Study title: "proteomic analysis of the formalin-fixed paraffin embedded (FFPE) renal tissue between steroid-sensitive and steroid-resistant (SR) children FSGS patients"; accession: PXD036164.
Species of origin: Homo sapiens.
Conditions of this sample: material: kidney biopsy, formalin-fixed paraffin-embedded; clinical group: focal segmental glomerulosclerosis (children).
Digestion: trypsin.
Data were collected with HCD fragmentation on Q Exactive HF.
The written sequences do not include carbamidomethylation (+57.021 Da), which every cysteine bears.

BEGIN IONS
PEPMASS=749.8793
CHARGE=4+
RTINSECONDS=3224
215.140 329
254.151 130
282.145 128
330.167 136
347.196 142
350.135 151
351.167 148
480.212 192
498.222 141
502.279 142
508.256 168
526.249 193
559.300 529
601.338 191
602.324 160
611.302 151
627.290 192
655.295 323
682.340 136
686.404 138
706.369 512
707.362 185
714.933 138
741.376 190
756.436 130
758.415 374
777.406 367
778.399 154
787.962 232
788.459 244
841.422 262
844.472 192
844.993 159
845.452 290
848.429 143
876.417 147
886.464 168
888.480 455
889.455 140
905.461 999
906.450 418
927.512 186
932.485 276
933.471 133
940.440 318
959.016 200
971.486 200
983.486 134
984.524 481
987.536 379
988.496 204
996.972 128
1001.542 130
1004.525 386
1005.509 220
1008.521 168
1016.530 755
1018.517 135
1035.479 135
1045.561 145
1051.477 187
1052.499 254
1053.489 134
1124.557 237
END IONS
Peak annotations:
502.28 → y5
559.30 → y6
706.37 → y7
777.41 → y8
848.43 → y9
905.46 → y10
1004.53 → y11
508.26 → b5
655.30 → b6
876.42 → b16++
940.44 → b17++
627.29 → b17+++
996.97 → b18++
Leading candidate: N[Deamidated]HGVVM[Oxidation]PDANKENTLNQLVGAAFGAAGQR (medium)